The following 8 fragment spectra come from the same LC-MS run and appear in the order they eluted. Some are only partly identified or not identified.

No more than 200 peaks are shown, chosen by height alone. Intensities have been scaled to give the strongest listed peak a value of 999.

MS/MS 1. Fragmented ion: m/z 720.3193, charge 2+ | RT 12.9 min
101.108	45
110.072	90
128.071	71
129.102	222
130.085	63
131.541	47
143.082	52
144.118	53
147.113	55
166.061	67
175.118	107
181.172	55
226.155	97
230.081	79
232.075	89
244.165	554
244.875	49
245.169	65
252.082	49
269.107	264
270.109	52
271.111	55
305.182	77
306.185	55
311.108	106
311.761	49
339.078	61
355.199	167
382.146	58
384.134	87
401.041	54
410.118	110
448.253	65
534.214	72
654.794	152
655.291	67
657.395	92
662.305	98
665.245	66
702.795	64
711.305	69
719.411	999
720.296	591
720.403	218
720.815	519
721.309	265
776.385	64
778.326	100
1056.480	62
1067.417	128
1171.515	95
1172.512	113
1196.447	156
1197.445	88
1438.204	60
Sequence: MHDSH(cam)LSSDEPK
Probability: 75%
Other possibilities: nothing close
Peak assignments: [(147.113, "y1"), (244.165, "y2"), (662.305, "y6"), (1056.480, "y9"), (1171.515, "y10"), (654.794, "y11++"), (269.107, "b2"), (384.134, "b3"), (665.245, "b5"), (778.326, "b6"), (1067.417, "b9"), (534.214, "b9++"), (1196.447, "b10"), (129.102, "y1-H2O"), (130.085, "y1-NH3"), (226.155, "y2-H2O"), (355.199, "y3-H2O"), (711.305, "prec-H2O++"), (101.108, "imm K"), (110.072, "imm H"), (245.169, "y2 iso1"), (270.109, "b2 iso1"), (655.291, "y11++ iso1"), (1172.512, "y10 iso1"), (1197.445, "b10 iso1")]

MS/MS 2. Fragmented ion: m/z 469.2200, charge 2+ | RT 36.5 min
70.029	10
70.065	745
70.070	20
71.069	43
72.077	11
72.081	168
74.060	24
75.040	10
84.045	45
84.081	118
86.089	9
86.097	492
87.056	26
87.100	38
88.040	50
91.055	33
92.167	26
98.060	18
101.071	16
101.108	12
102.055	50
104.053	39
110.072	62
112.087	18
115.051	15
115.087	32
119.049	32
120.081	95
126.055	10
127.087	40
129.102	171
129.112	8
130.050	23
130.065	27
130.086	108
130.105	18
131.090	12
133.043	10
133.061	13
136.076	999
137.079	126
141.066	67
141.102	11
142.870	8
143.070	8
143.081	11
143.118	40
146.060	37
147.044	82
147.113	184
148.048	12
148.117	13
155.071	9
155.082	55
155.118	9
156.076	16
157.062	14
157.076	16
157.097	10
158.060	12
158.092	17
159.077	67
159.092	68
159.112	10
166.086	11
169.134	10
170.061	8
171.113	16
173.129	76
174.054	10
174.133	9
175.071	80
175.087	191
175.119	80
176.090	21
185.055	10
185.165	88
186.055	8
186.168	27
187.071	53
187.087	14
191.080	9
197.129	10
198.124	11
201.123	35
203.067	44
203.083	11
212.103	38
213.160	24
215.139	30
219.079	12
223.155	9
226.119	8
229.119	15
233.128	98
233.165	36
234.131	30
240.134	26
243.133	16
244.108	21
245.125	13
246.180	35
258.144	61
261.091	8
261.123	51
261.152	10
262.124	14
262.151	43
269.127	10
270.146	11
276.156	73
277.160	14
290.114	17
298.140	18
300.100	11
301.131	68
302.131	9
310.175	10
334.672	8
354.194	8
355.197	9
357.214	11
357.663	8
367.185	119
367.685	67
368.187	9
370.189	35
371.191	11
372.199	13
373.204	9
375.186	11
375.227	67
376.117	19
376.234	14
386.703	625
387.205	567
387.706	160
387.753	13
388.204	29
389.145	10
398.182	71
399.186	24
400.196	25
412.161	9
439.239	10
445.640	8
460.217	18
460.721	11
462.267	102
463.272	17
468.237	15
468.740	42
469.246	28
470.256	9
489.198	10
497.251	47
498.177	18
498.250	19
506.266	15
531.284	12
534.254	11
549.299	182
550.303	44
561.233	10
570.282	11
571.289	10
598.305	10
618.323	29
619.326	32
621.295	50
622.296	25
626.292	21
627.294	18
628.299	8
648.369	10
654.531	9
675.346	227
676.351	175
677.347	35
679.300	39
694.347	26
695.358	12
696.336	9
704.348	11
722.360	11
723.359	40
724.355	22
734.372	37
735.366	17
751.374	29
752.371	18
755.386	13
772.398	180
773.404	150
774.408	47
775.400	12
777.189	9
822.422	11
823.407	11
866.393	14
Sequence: ADW(ox)SSLSR
Probability: 75%
Other possibilities: nothing close
Peak assignments: [(175.119, "y1"), (262.151, "y2"), (462.267, "y4"), (549.299, "y5"), (751.374, "y6"), (866.393, "y7"), (187.071, "b2"), (389.145, "b3"), (158.092, "y1-NH3"), (245.125, "y2-NH3"), (531.284, "y5-H2O"), (367.185, "y6-H2O++"), (159.077, "a2"), (460.217, "prec-H2O++"), (86.097, "imm L/I"), (88.040, "imm D"), (112.087, "imm R-NH3"), (129.112, "imm R"), (159.092, "imm W"), (87.100, "imm L/I iso1"), (367.685, "y6-H2O++ iso1"), (368.187, "y6-H2O++ iso2"), (460.721, "prec-H2O++ iso1"), (463.272, "y4 iso1"), (550.303, "y5 iso1"), (752.371, "y6 iso1")]

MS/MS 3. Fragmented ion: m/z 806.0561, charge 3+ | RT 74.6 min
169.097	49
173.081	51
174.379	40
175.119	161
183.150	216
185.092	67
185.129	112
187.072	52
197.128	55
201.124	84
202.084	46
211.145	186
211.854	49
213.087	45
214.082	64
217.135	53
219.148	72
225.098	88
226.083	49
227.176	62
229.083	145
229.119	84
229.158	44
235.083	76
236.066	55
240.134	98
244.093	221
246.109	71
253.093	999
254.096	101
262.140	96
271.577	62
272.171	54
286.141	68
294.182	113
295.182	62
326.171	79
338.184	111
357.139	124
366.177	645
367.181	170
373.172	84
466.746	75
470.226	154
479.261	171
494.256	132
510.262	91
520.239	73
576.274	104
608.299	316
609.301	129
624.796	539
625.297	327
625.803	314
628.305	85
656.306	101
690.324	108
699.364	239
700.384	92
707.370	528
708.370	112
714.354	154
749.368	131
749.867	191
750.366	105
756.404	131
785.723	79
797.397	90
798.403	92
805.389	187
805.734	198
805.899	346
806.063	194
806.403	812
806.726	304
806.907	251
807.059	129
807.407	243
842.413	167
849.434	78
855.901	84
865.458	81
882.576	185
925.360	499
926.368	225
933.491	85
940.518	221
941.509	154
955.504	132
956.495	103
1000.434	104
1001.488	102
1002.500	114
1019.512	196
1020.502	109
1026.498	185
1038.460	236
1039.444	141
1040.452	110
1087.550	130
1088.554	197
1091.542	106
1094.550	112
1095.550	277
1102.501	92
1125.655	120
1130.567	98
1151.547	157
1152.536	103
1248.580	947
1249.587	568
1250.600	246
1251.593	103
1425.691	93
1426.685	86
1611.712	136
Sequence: DHIIEVVGSSMPLIGDHQD(-h2o)EDK
Probability: 35%
Other possibilities: DHIIEVVGSSMPLIGD(-h2o)HQDEDK, probability 30%; DHIIEVVGSSMPLIGDHQDE(-h2o)DK, probability 20%
Protein: Synapsin-1 (Syn1, O88935)
Position in protein: 382-403
Peak assignments (first sequence): [(262.140, "y2"), (925.360, "y8"), (1038.460, "y9"), (1151.547, "y10"), (576.274, "y10++"), (1248.580, "y11"), (624.796, "y11++"), (690.324, "y12++"), (253.093, "b2"), (366.177, "b3"), (479.261, "b4"), (240.134, "b4++"), (608.299, "b5"), (707.370, "b6"), (373.172, "y3-H2O"), (235.083, "b2-H2O"), (466.746, "b9-H2O++"), (1019.512, "b10-H2O"), (510.262, "b10-H2O++"), (225.098, "a2"), (338.184, "a3"), (183.150, "int. PL-CO"), (201.124, "int. EV-CO"), (211.145, "int. PL"), (226.083, "int. QD(-h2o)"), (227.176, "int. II"), (229.119, "int. EV"), (286.141, "int. IGD"), (254.096, "b2 iso1"), (367.181, "b3 iso1"), (609.301, "b5 iso1"), (625.297, "y11++ iso1"), (625.803, "y11++ iso2"), (708.370, "b6 iso1"), (926.368, "y8 iso1"), (1249.587, "y11 iso1"), (1250.600, "y11 iso2"), (1251.593, "y11 iso3")]

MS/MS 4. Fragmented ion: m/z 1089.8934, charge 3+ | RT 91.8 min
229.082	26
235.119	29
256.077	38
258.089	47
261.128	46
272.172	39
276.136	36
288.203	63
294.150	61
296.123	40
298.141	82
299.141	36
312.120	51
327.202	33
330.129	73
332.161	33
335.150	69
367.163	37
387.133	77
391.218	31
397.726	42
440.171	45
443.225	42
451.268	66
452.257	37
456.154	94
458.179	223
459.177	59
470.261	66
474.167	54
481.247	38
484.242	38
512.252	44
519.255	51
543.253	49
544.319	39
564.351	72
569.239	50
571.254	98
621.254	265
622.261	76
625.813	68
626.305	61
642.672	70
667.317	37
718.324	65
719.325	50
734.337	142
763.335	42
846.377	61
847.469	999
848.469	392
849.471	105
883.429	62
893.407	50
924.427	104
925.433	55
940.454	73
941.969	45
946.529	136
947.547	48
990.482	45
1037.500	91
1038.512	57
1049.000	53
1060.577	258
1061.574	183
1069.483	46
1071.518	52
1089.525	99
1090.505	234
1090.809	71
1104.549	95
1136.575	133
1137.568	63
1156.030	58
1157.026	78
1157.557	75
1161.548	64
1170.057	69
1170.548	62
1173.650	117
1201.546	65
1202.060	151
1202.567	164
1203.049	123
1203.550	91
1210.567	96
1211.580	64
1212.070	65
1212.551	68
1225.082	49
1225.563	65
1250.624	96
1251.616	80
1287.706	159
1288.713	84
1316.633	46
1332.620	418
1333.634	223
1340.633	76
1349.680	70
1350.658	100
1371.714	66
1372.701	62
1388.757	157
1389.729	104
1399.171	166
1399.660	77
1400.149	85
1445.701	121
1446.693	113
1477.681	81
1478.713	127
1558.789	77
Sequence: IM(ox)PHTEAQIVNVETGELTNLNVPGELYIR at M+1
Probability: 55%
Other possibilities: nothing close
Peak assignments: [(288.203, "y2"), (451.268, "y3"), (564.351, "y4"), (847.469, "y7"), (946.529, "y8"), (1060.577, "y9"), (1173.650, "y10"), (1287.706, "y11"), (1388.757, "y12"), (261.128, "b2"), (924.427, "b8"), (1037.500, "b9"), (519.255, "b9++"), (1136.575, "b10"), (1250.624, "b11"), (625.813, "b11++"), (1349.680, "b12"), (1478.713, "b13"), (883.429, "b16++"), (990.482, "b18++"), (1371.714, "y12-NH3"), (327.202, "int. IVN"), (443.225, "int. TNLN"), (848.469, "y7 iso1"), (849.471, "y7 iso2"), (925.433, "b8 iso1"), (1038.512, "b9 iso1"), (1061.574, "y9 iso1"), (1251.616, "b11 iso1"), (1288.713, "y11 iso1")]

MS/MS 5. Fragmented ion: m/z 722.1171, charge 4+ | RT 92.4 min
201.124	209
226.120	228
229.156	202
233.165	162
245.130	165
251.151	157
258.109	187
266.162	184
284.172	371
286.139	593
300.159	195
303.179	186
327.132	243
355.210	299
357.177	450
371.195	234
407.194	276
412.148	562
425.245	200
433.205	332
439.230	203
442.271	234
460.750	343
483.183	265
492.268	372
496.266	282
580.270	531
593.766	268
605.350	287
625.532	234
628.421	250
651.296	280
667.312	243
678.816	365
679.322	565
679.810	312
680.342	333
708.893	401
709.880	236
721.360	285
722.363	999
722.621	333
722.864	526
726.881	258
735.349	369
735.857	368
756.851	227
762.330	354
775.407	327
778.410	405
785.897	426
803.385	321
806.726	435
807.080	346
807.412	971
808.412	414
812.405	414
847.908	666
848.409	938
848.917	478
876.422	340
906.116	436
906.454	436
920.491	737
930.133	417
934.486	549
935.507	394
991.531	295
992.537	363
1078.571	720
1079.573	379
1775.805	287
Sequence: VADALANAAGHLDDLPGALSALSDLHAHK with a sodium ion in place of a proton (+21.982 Da); the site is not settled
Probability: 90%
Other possibilities: nothing close
Peak assignments: [(284.172, "y2"), (355.210, "y3"), (492.268, "y4"), (605.350, "y5"), (303.179, "y5++"), (807.412, "y7"), (920.491, "y8"), (460.750, "y8++"), (991.531, "y9"), (496.266, "y9++"), (1078.571, "y10"), (708.893, "y14++"), (286.139, "b3"), (357.177, "b4"), (678.816, "b14++"), (735.349, "b15++"), (847.908, "b18++"), (266.162, "y2-H2O"), (803.385, "b17-H2O++"), (226.120, "int. PGA"), (258.109, "int. ADA"), (371.195, "int. ADAL"), (679.322, "b14++ iso1"), (735.857, "b15++ iso1"), (808.412, "y7 iso1"), (848.409, "b18++ iso1"), (848.917, "b18++ iso2"), (992.537, "y9 iso1"), (1079.573, "y10 iso1")]

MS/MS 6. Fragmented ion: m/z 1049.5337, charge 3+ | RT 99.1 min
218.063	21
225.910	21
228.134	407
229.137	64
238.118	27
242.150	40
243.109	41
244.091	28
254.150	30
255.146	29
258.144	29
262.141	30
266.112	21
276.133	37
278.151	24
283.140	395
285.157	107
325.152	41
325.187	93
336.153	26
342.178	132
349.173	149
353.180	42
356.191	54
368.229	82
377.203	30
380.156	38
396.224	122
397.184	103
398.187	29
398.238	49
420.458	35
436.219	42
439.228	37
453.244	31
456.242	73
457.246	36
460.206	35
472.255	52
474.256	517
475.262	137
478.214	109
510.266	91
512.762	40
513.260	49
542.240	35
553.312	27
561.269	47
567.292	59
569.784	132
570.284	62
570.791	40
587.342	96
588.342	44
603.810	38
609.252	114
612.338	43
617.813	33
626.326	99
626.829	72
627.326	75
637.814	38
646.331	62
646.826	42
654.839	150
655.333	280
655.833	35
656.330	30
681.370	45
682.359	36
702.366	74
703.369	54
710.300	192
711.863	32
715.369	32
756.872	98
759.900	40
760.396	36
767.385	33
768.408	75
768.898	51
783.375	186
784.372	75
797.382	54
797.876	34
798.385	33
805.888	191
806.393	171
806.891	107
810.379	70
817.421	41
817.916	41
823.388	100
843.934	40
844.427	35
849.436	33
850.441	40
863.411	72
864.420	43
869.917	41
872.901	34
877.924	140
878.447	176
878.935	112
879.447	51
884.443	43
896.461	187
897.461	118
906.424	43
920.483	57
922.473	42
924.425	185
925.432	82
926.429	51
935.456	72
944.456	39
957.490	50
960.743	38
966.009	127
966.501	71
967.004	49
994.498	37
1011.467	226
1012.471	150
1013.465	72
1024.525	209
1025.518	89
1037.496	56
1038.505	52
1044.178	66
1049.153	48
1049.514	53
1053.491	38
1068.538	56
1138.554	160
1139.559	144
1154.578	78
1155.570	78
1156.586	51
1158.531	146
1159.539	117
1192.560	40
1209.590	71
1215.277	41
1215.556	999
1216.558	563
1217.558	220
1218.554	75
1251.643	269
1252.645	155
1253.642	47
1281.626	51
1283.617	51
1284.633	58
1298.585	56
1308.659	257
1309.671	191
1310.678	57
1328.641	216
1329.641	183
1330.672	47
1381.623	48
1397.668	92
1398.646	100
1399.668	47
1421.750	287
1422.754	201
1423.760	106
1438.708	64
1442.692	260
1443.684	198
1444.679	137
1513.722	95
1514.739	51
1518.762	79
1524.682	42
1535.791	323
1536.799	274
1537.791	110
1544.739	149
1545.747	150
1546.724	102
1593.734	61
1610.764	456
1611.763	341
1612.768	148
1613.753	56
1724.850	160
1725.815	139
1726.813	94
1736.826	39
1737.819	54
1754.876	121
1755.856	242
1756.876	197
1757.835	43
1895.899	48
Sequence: FQEHLQLQNLGINPANIGFSTLTMESDK at M+1
Probability: 90%
Other possibilities: nothing close
Peak assignments: [(262.141, "y2"), (349.173, "y3"), (478.214, "y4"), (609.252, "y5"), (710.300, "y6"), (823.388, "y7"), (924.425, "y8"), (1011.467, "y9"), (1158.531, "y10"), (1215.556, "y11"), (1328.641, "y12"), (1442.692, "y13"), (1513.722, "y14"), (1610.764, "y15"), (805.888, "y15++"), (276.133, "b2"), (542.240, "b4"), (783.375, "b6"), (896.461, "b7"), (1024.525, "b8"), (512.762, "b8++"), (1138.554, "b9"), (569.784, "b9++"), (1251.643, "b10"), (626.326, "b10++"), (1308.659, "b11"), (654.839, "b11++"), (1421.750, "b12"), (1535.791, "b13"), (768.408, "b13++"), (966.009, "b17++"), (460.206, "y4-H2O"), (906.424, "y8-H2O"), (1593.734, "y15-NH3"), (797.382, "y15-NH3++"), (878.447, "b7-H2O"), (561.269, "b9-NH3++"), (617.813, "b10-NH3++"), (646.331, "b11-NH3++"), (702.366, "b12-H2O++"), (1518.762, "b13-NH3"), (843.934, "b15-NH3++"), (957.490, "b17-NH3++"), (228.134, "int. NL"), (242.150, "int. LQ"), (243.109, "int. QN"), (283.140, "int. NPA"), (285.157, "int. NLG"), (325.187, "int. INP"), (336.153, "int. FST"), (356.191, "int. LQN"), (396.224, "int. INPA"), (397.184, "int. NPAN"), (398.238, "int. NLGI"), (453.244, "int. PANIG"), (229.137, "int. NL iso1"), (398.187, "int. NPAN iso1"), (513.260, "b8++ iso1"), (570.284, "b9++ iso1"), (570.791, "b9++ iso2"), (626.829, "b10++ iso1"), (627.326, "b10++ iso2"), (784.372, "b6 iso1"), (806.393, "y15++ iso1"), (806.891, "y15++ iso2"), (879.447, "b7-H2O iso1"), (897.461, "b7 iso1"), (925.432, "y8 iso1"), (926.429, "y8 iso2"), (1012.471, "y9 iso1"), (1139.559, "b9 iso1"), (1159.539, "y10 iso1"), (1216.558, "y11 iso1"), (1217.558, "y11 iso2"), (1218.554, "y11 iso3"), (1252.645, "b10 iso1"), (1253.642, "b10 iso2"), (1309.671, "b11 iso1"), (1310.678, "b11 iso2"), (1329.641, "y12 iso1"), (1422.754, "b12 iso1"), (1423.760, "b12 iso2"), (1443.684, "y13 iso1"), (1444.679, "y13 iso2"), (1536.799, "b13 iso1"), (1537.791, "b13 iso2"), (1611.763, "y15 iso1"), (1612.768, "y15 iso2")]

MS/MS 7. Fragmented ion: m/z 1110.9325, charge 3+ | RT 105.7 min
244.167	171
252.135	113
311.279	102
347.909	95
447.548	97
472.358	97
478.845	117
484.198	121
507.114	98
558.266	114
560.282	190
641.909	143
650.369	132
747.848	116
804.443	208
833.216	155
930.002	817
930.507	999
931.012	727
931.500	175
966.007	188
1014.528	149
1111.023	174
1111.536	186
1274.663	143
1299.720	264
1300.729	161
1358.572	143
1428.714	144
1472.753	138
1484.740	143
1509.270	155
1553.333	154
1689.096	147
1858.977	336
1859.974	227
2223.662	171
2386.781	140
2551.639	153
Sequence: LLSSGPDLTLQ(deam)FQAPPGPPNPGLGQGFVLHFK
Probability: 35%
Other possibilities: LLSSGPDLTLQFQ(deam)APPGPPNPGLGQGFVLHFK, probability 15%
Peak assignments (first sequence): [(1299.720, "y12"), (650.369, "y12++"), (804.443, "y15++"), (1858.977, "y18"), (930.002, "y18++"), (1274.663, "y24++"), (1509.270, "y29++"), (1472.753, "b14"), (1428.714, "y27-NH3++"), (252.135, "int. PPG"), (560.282, "int. PPGPPN"), (930.507, "y18++ iso1"), (931.012, "y18++ iso2"), (1300.729, "y12 iso1"), (1859.974, "y18 iso1")]

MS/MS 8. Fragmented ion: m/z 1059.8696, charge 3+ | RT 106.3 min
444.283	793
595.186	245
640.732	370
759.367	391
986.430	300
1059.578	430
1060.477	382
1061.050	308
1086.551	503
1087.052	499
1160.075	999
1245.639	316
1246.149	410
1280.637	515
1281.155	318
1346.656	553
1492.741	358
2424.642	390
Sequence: TAIEAMAAVFGGTQSLHTN(deam)SFDEALGLPTVK
Probability: 20%
Other possibilities: TAIEAMAAVFGGTQSLHTNSFDEALGLPTVK at M+1, probability 15%
Peak assignments (first sequence): [(444.283, "y4"), (1492.741, "y14"), (1245.639, "y24++"), (1281.155, "y25++"), (1346.656, "y26++"), (759.367, "b8"), (1246.149, "y24++ iso1")]

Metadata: Origin (species): Mus musculus. Whole mouse brain lysed in SDC, reduced/alkylated, trypsin digested, HLB-SPE cleanup; Easy-nLC 1000 with 7 cm C18-AQ column, 12 or 120 min gradients, Q Exactive positive mode, top-15 DDA HCD. Experimental condition: material: brain tryptic digest; dose: 100 ng peptide injected. Digested with trypsin. For these measurements the instrument was Q Exactive and fragmentation was done by HCD.